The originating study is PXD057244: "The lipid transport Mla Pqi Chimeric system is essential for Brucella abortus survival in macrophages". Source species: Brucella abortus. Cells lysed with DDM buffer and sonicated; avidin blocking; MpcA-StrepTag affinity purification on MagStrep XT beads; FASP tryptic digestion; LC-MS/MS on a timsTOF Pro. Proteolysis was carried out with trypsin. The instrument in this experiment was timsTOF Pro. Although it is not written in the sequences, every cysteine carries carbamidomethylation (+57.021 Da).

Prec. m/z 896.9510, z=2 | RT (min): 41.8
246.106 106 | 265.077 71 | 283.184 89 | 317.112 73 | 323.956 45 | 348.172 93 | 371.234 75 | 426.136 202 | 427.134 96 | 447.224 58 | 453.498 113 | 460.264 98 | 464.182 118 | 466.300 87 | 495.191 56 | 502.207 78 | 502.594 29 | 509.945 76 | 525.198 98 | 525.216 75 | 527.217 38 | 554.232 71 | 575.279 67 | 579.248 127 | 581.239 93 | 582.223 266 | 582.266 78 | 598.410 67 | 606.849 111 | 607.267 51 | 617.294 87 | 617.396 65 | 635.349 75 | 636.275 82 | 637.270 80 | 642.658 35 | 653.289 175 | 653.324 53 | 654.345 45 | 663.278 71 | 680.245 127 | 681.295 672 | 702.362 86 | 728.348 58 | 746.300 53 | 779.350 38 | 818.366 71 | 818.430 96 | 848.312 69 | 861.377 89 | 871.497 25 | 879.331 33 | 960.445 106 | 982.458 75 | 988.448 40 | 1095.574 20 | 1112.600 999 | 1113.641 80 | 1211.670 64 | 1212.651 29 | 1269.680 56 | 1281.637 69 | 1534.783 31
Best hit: DM[+15.9949]YVGVPTVIGANGVER
Conf.: 0.90
Other contenders: none
Mods: oxidation on M2
Elemental formula: C77H125N21O26S
Monoisotopic mass: 1791.8825 Da
Error: +2.7 ppm
Bond coverage: 5 of 16
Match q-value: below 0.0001
Source protein: Malate dehydrogenase (mdh, Q57AX1)
Protein positions: 268-284
Organism: Brucella abortus
Order not fixed by the main ion series: D1-Y3, P7-I10, G11-R17
Fragment assignments: 1112.600 -> y11 | 681.295 -> b6 | 582.223 -> b5 | 426.136 -> b3 | 960.445 -> b9-H2O | 525.198 -> b4 | 861.377 -> b8-H2O | 617.294 -> b6-CH4SO | 702.362 -> y7 | 554.232 -> a5 | 663.278 -> b6-H2O | 1211.670 -> y12 | 1095.574 -> y11-NH3